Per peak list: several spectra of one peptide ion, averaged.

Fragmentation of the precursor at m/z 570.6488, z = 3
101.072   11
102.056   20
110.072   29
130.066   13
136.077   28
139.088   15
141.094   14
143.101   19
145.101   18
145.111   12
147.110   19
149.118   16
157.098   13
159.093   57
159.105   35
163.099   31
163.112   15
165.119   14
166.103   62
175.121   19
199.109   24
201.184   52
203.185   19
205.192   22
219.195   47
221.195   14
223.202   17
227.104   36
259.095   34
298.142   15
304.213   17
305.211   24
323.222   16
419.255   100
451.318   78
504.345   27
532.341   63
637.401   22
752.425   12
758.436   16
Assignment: (+304.21)-NIPEAEDWK(+304.21) (99%)
Mods: an iTRAQ 8-plex tag on the N-terminus and an iTRAQ 8-plex tag on K9; Calculated mass: 1708.9246 Da; Protein: Sialic acid transporter NanT (nanT, P41036); Position in protein: 193-201; Order not fixed by the main ion series: P3-E4, A5-E6
Peak annotations:
101.072   11 unassigned
102.056   20 imm(E)
110.072   29 unassigned
130.066   13 unassigned
136.077   28 unassigned
139.088   15 unassigned
141.094   14 unassigned
143.101   19 unassigned
145.101   18 unassigned
145.111   12 unassigned
147.110   19 unassigned
149.118   16 unassigned
157.098   13 unassigned
159.093   57 imm(W)
159.105   35 unassigned
163.099   31 unassigned
163.112   15 unassigned
165.119   14 unassigned
166.103   62 unassigned
175.121   19 unassigned
199.109   24 unassigned
201.184   52 unassigned
203.185   19 unassigned
205.192   22 unassigned
219.195   47 unassigned
221.195   14 unassigned
223.202   17 unassigned
227.104   36 unassigned
259.095   34 unassigned
298.142   15 int PEA
304.213   17 unassigned
305.211   24 tag ion
323.222   16 unassigned
419.255   100 b1
451.318   78 y1
504.345   27 a2
532.341   63 b2
637.401   22 y2
752.425   12 y3
758.436   16 b4

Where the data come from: Origin (species): Escherichia coli. Fragmentation type: HCD.